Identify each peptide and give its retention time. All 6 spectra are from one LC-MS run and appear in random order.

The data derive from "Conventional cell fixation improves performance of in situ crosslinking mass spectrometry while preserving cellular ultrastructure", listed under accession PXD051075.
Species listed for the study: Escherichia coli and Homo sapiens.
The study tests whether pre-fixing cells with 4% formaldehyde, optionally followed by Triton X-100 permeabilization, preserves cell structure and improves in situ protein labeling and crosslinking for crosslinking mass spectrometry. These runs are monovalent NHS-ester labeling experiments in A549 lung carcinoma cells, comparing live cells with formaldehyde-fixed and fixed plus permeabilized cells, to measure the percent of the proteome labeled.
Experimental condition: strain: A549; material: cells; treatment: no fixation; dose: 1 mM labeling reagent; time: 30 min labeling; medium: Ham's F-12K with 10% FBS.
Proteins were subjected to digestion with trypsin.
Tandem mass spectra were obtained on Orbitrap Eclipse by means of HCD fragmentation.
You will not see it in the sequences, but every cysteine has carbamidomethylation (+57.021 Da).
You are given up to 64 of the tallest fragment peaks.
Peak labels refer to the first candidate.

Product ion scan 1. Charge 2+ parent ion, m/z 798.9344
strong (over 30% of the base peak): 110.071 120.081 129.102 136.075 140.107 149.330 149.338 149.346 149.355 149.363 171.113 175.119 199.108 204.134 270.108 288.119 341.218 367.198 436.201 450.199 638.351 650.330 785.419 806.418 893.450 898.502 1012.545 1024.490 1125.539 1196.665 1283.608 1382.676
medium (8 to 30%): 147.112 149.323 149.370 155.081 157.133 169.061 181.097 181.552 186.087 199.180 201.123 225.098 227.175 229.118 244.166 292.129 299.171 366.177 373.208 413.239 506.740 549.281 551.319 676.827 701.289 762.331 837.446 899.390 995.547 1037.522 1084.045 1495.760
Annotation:
120.081 → Imm-F
129.102 → y(1)-18
136.075 → Imm-Y
147.112 → y(1)
155.081 → b(2)-18
204.134 → y(2)
270.108 → b(3)-18
288.119 → b(3)
367.198 → y(3)
413.239 → internal-DLK(prop)
551.319 → y(4)
638.351 → y(5)
785.419 → y(6)
898.502 → y(7)
1012.545 → y(8)
1196.665 → y(9)
Proposed peptide: ATDLK(prop)NLFSK(prop)YGK
ID confidence: 90%
tR = 151.5 min

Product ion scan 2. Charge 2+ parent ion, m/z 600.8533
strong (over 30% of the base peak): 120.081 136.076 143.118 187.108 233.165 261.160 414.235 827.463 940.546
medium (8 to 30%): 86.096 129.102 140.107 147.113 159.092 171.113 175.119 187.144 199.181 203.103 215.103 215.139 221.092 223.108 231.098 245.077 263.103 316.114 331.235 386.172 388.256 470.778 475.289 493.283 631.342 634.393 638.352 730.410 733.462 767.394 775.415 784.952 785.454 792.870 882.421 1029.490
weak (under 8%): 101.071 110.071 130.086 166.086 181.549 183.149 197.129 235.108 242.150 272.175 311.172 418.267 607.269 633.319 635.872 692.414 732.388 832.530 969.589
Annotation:
86.096 → Imm-L/I
120.081 → Imm-F
129.102 → y(1)-18
130.086 → y(1)-17
147.113 → y(1)
197.129 → internal-PV
233.165 → a(2)
242.150 → internal-GK(prop)
261.160 → b(2)
311.172 → internal-PVN
331.235 → y(2)
388.256 → y(3)
414.235 → y(7)^2
470.778 → y(8)^2
631.342 → y(5)
730.410 → y(6)
827.463 → y(7)
940.546 → y(8)
Proposed peptide: FILPVNEGK(prop)K
ID confidence: 90%
tR = 96.5 min

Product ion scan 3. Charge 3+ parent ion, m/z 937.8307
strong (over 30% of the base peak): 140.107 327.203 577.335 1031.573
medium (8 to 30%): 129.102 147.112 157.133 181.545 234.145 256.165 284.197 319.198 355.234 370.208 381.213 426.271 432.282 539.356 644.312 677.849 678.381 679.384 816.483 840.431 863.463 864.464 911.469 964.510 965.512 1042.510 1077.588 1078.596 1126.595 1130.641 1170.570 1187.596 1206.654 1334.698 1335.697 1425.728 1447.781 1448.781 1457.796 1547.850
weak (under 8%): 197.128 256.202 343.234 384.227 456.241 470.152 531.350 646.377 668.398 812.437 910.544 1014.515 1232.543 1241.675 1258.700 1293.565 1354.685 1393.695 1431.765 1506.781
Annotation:
129.102 → y(1)-18
147.112 → y(1)
319.198 → y(3)
384.227 → internal-QK(prop)A
432.282 → y(4)
456.241 → b(10)^2
531.350 → y(5)
644.312 → b(7)
646.377 → y(6)
677.849 → b(13)^2
812.437 → a(9)
816.483 → y(8)
840.431 → b(9)
911.469 → b(10)
1014.515 → a(11)
1031.573 → y(10)
1042.510 → b(11)
1130.641 → y(11)
1170.570 → b(12)
1241.675 → y(12)-17
1258.700 → y(12)
1354.685 → b(13)
1425.728 → b(14)
1457.796 → y(14)
Proposed peptide: ARGQGSSPVAMQK(prop)AQQVSQGLDVLTAK
ID confidence: 90%
tR = 135.2 min

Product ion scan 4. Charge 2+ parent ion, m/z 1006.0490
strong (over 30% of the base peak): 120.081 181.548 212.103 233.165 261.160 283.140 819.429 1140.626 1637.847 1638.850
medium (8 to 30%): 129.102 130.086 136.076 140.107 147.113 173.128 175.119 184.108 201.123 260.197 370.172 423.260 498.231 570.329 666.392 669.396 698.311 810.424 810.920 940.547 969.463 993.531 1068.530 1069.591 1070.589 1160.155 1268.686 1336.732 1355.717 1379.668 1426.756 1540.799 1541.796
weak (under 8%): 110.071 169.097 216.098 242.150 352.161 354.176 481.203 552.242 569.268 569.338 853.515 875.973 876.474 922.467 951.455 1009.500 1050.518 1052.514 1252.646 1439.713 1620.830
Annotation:
120.081 → Imm-F
129.102 → y(1)-18
130.086 → y(1)-17
136.076 → Imm-Y
147.113 → y(1)
184.108 → internal-PN-28
212.103 → internal-PN
216.098 → internal-SQ
233.165 → a(2)
260.197 → y(2)
261.160 → b(2)
283.140 → internal-PNA
370.172 → internal-PNAS
423.260 → y(3)
498.231 → internal-PNASQ
569.268 → internal-PNASQA
570.329 → y(4)
669.396 → y(5)
810.424 → y(14)-18^2
810.920 → y(14)-17^2
819.429 → y(14)^2
853.515 → y(6)
875.973 → y(15)^2
876.474 → y(15)^2 13C
940.547 → y(7)
1069.591 → y(8)
1070.589 → y(8) 13C
1140.626 → y(9)
1268.686 → y(10)
1355.717 → y(11)
1426.756 → y(12)
1540.799 → y(13)
1541.796 → y(13) 13C
1620.830 → y(14)-17
1637.847 → y(14)
1638.850 → y(14) 13C
Proposed peptide: FLIPNASQAESK(prop)VFYLK
ID confidence: 90%
tR = 168.1 min

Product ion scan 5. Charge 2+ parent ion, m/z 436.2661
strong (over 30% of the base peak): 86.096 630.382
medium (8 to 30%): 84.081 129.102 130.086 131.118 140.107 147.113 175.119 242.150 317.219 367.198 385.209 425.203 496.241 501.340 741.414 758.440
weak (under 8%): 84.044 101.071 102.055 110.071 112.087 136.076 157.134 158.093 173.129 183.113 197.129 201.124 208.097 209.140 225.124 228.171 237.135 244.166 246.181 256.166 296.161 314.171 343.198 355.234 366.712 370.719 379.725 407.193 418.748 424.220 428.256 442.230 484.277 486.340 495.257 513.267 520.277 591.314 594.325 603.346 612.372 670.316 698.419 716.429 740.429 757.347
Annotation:
84.044 → Imm-E-18
84.081 → Imm-K-17
86.096 → Imm-L/I
101.071 → Imm-Q
102.055 → Imm-E
129.102 → y(1)-18
130.086 → y(1)-17
147.113 → y(1)
225.124 → b(2)-17
228.171 → y(2)-18
242.150 → b(2)
246.181 → y(2)
256.166 → internal-K(prop)A
296.161 → internal-EK(prop)-18
314.171 → internal-EK(prop)
317.219 → y(3)
343.198 → a(3)
355.234 → internal-K(prop)AV
367.198 → internal-EK(prop)A-18
370.719 → y(6)-18^2
379.725 → y(6)^2
385.209 → internal-EK(prop)A
424.220 → internal-QEK(prop)-18
442.230 → internal-QEK(prop)
484.277 → internal-EK(prop)AV
501.340 → y(4)
513.267 → internal-QEK(prop)A
612.372 → y(5)-18
630.382 → y(5)
740.429 → y(6)-18
741.414 → y(6)-17
758.440 → y(6)
Proposed peptide: IQEK(prop)AVK
ID confidence: 90%
tR = 22.4 min

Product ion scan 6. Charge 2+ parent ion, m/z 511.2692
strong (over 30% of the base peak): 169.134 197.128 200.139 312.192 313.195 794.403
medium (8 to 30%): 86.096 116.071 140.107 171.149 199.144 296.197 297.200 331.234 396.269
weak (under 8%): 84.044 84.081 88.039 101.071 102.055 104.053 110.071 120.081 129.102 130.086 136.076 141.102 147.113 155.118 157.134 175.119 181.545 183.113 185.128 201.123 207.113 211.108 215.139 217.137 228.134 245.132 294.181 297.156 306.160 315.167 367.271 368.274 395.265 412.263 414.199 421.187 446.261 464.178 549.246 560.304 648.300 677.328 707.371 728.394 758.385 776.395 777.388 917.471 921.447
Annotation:
84.081 → Imm-K-17
86.096 → Imm-L/I
88.039 → Imm-D
120.081 → Imm-F
129.102 → y(1)-18
130.086 → y(1)-17
147.113 → y(1)
200.139 → a(2)
211.108 → b(2)-17
228.134 → b(2)
297.156 → b(3)-18
315.167 → b(3)
331.234 → y(2)
414.199 → internal-NDK(prop)
446.261 → y(3)
464.178 → internal-SFND
560.304 → y(4)
707.371 → y(5)
776.395 → y(6)-18
794.403 → y(6)
Proposed peptide: NISFNDK(prop)K
ID confidence: 90%
tR = 50.6 min